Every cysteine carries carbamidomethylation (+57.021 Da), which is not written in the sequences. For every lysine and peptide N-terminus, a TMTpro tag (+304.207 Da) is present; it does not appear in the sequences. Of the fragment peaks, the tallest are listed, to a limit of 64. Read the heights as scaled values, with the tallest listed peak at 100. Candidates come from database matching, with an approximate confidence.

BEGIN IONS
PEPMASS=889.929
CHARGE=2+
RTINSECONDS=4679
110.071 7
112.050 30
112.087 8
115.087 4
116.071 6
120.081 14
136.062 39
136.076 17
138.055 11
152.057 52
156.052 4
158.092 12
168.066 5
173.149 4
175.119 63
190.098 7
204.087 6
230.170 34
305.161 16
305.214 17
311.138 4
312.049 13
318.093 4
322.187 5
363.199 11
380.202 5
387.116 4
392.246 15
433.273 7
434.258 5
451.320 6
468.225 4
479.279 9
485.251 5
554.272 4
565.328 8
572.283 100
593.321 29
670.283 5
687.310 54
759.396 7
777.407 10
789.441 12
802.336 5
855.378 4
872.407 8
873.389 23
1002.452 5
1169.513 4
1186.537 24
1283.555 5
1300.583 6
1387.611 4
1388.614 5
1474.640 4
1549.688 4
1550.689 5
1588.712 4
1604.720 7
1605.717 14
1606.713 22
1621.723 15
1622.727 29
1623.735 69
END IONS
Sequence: SSNPSISDDSYFR (99%)
Monoisotopic mass: 1777.8443 Da | Backbone bonds with an ion: 10 of 12 | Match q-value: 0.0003 | Protein: SURP and G-patch domain-containing protein 2 (SUGP2, Q8IX01) | Position in protein: 92-104 | Precursor neutral mass: 1777.843 Da | Order not fixed by the main ion series: P4-S5, I6-S7
Fragment matches:
572.283,y4
175.119,y1
687.310,y5
593.321,b3
1186.537,y10
136.076,Y immonium
305.214,tag ion
305.161,y2-NH3
392.246,b1
120.081,F immonium
158.092,y1-NH3
777.407,b5
479.279,b2
565.328,a3
112.087,R-NH3 immonium
759.396,b5-H2O
1300.583,y11
1388.614,y12 M+1
485.251,y3
670.283,y5-NH3
1283.555,y11-NH3
322.187,y2
802.336,y6
1002.452,y8
1387.611,y12
468.225,y3-NH3
1169.513,y10-NH3
318.093,internal SDD
311.138,internal YF
554.272,y4-H2O

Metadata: organism=Homo sapiens. The enzyme used for digestion was trypsin. Data were collected with HCD fragmentation on Orbitrap Exploris 480.